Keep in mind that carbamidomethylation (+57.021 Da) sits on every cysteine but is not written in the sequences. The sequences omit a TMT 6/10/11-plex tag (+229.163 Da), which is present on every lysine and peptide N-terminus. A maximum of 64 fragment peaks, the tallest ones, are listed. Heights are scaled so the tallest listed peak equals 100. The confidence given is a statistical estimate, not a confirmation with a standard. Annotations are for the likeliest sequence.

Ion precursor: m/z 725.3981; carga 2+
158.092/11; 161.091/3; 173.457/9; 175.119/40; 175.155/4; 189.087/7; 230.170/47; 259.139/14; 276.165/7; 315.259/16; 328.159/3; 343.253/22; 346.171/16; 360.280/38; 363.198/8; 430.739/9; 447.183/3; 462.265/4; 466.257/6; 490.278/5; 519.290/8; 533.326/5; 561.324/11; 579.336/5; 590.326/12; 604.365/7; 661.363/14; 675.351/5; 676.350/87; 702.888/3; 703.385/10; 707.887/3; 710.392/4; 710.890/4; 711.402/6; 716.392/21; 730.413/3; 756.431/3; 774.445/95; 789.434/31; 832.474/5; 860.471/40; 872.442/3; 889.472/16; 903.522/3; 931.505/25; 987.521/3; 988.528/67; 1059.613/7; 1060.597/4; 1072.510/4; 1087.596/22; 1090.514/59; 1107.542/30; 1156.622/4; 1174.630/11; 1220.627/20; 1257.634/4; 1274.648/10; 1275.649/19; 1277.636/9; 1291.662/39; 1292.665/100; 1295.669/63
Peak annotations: {"175.119": "y(1)+", "276.165": "y(2)+", "363.198": "y(3)+", "462.265": "y(4)+", "519.290": "y(5)+", "590.326": "y(6)+", "661.363": "y(7)+", "774.445": "y(8)+", "889.472": "y(9)+", "1107.542": "y(10)+", "343.253": "b(1)+", "561.324": "b(2)+", "676.350": "b(3)+", "789.434": "b(4)+", "860.471": "b(5)+", "931.505": "b(6)+", "988.528": "b(7)+", "1087.596": "b(8)+", "1174.630": "b(9)+", "158.092": "y(1)-NH3+", "259.139": "y(2)-NH3+", "346.171": "y(3)-NH3+", "756.431": "y(8)-H2O+", "872.442": "y(9)-NH3+", "1090.514": "y(10)-NH3+", "1156.622": "b(9)-H2O+", "315.259": "a(1)+", "533.326": "a(2)+", "832.474": "a(5)+", "716.392": "parent-H2O++", "161.091": "int(ST-CO)", "189.087": "int(ST)", "447.183": "int(W(diox)DL)", "230.170": "intact tag"}
Candidates, best first: {"LW(diox)DLAAGVSTR": "90%"}
Modified residues: dioxidation on W2
Molecular formula: C61[13C]4H105N16[15N]O20
Monoisotopic mass: 1448.7826 Da
Precursor error: -0.7 ppm
Share of listed intensity explained: 65%
Bond coverage: 10 of 10
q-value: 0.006
Organism: Arabidopsis thaliana
Neutral mass: 1448.782 Da

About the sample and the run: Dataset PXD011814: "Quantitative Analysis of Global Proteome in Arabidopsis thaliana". The sample analysed here came from Arabidopsis thaliana. Liquid nitrogen grinding, urea lysis, TCA precipitation, trypsin digestion, TMT 6-plex labelling, high pH RP-HPLC into 18 fractions, nanoLC-MS/MS on Q Exactive with EASY-nLC 1000. Conditions of this sample: material: seedling. Protein cleavage by trypsin. For these measurements the instrument was Q Exactive and fragmentation was done by HCD.